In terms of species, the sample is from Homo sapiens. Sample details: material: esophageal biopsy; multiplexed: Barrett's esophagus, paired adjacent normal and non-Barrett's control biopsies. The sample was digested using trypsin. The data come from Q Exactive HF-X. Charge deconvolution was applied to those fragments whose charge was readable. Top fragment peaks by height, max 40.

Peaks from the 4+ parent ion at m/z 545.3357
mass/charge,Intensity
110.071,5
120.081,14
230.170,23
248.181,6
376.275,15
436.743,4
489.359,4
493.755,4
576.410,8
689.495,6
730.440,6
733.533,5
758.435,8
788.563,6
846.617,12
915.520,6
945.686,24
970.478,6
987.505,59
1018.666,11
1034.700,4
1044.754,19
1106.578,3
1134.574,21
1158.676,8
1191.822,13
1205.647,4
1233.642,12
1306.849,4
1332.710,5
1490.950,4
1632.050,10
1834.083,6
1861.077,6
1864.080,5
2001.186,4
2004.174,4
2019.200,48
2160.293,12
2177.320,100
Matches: {"(tmt)-RTAAENDFVVLK(tmt)K(tmt)": 0.99}
Mods: a TMT 6/10/11-plex tag on the N-terminus, a TMT 6/10/11-plex tag on K12 and a TMT 6/10/11-plex tag on K13
Formula: C90[13C]12H171N22[15N]3O26
Monoisotopic mass: 2177.3141 Da
Error: -0.2 ppm
Explained intensity: 49%
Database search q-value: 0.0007
Protein match: Keratin, type II cytoskeletal 4 (KRT4, P19013)
Measured neutral mass: 2177.314 Da
Identified fragments:
120.081,Imm-F
230.170,whole tag
376.275,y(1)+
436.743,b(6)++
730.440,a(5)+
733.533,y(2)+
758.435,b(5)+
846.617,y(3)+
945.686,y(4)+
970.478,b(7)-NH3+
987.505,b(7)+
1044.754,y(5)+
1106.578,a(8)+
1134.574,b(8)+
1191.822,y(6)+
1205.647,a(9)+
1233.642,b(9)+
1306.849,y(7)+
1332.710,b(10)+